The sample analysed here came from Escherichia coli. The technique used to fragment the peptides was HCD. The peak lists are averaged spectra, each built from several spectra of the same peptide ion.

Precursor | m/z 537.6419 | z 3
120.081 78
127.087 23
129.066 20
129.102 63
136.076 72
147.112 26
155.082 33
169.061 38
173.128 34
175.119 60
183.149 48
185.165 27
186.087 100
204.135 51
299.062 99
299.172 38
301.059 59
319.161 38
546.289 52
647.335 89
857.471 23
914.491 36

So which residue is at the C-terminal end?
Lysine, symbol K.

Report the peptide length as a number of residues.
Length: 17 residues.

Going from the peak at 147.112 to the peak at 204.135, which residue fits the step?
The match is glycine (G): gap 57.023, residue mass 57.021.

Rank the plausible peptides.
GQLVTVVGPITGAVDGK
Probability: 99%
Also possible: nothing close

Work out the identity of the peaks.
ion	m/z
internal-GP-28	127.09
internal-GA	129.07
y1-18	129.10
y1	147.11
internal-GP	155.08
b2-17	169.06
b2	186.09
y2	204.14
b3	299.17
y3	319.16
y6	546.29
y7	647.34
y9	857.47
y10	914.49

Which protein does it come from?
Uncharacterized lipoprotein YeaY (yeaY, P0AA91), residues 112 to 128.

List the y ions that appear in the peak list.
y1, y2, y3, y6, y7, y9 and y10.